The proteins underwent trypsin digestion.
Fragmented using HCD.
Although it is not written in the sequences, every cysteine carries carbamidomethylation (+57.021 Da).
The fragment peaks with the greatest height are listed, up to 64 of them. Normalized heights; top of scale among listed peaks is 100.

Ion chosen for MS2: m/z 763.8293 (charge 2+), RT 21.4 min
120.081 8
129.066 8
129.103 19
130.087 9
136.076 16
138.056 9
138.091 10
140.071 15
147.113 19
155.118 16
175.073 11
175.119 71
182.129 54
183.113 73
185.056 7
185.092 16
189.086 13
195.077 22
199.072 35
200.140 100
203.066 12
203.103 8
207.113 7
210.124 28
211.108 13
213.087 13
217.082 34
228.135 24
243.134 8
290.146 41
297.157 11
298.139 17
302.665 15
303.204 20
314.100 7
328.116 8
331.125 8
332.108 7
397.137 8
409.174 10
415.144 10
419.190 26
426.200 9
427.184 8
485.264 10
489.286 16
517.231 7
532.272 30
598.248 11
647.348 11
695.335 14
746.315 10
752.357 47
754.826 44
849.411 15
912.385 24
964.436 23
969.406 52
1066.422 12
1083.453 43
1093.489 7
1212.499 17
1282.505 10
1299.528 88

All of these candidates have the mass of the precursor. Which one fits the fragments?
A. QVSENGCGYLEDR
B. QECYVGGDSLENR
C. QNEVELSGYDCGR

Answer A: QVSENGCGYLEDR.

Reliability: almost certain
Matched peaks:
ion	m/z
immonium Y	136.076
y1+	175.119
internal SE-CO	189.086
internal SE-H2O	199.072
a2+	200.140
b2-H2O+	210.124
b2-NH3+	211.108
internal SE	217.082
b2+	228.135
internal LE	243.134
y2+	290.146
b3-H2O+	297.157
b3-NH3+	298.139
internal SEN	331.125
y3+	419.190
b4-H2O+	426.200
b4-NH3+	427.184
y4+	532.272
b6-NH3+	598.248
y5+	695.335
y6+	752.357
precursor-H2O++	754.826
y7+	912.385
y8+	969.406
y9-NH3+	1066.422
y9+	1083.453
y10+	1212.499
y11-NH3+	1282.505
y11+	1299.528
Probable second peptide in the scan: ETDSEDSDSAWGVK, 2+, precursor 763.32. Ions: y1+ 147.113, y3+ 303.204, y4+ 489.286, y6+ 647.348, y8+ 849.411, y9+ 964.436